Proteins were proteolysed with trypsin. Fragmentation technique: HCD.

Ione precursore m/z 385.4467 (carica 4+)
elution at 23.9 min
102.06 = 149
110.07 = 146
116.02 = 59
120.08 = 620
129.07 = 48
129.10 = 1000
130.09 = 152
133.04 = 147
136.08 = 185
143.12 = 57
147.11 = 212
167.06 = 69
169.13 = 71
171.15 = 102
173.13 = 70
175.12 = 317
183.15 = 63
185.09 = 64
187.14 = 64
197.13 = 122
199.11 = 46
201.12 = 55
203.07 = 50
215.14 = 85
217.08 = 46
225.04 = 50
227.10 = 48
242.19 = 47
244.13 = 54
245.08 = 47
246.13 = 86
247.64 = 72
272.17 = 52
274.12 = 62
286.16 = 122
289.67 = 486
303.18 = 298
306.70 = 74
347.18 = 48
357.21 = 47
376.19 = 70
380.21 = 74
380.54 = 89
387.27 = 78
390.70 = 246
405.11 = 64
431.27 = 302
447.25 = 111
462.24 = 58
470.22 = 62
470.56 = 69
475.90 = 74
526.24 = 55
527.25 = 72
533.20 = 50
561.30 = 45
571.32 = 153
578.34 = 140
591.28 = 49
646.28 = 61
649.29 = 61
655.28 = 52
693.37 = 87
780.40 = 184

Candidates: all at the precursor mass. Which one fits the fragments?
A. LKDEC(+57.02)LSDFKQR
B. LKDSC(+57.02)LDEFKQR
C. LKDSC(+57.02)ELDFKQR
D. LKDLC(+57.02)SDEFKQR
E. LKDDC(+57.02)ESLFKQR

A: LKDEC(+57.02)LSDFKQR. Totals of matched b and y ions: 16 for A, 9 for B, 11 for C, 9 for D and 9 for E.

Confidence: very high
Peak annotations:
m/z 102.06: immonium E
m/z 120.08: immonium F
m/z 133.04: immonium C(cam)
m/z 173.13: internal LS-CO
m/z 175.12: y1
m/z 201.12: internal LS
m/z 203.07: internal SD
m/z 217.08: internal DE-CO
m/z 242.19: b2
m/z 244.13: internal KD
m/z 245.08: internal DE
m/z 246.13: internal C(+57.02)L-CO
m/z 274.12: internal C(+57.02)L
m/z 289.67: y4^2+
m/z 303.18: y2
m/z 347.18: y5^2+
m/z 357.21: b3
m/z 390.70: y6^2+
m/z 405.11: internal DEC(+57.02)
m/z 431.27: y3
m/z 447.25: y7^2+
m/z 475.90: y11^3+
m/z 527.25: y8^2+
m/z 533.20: internal KDEC(+57.02)
m/z 578.34: y4
m/z 646.28: b5
m/z 649.29: y10^2+
m/z 693.37: y5
m/z 780.40: y6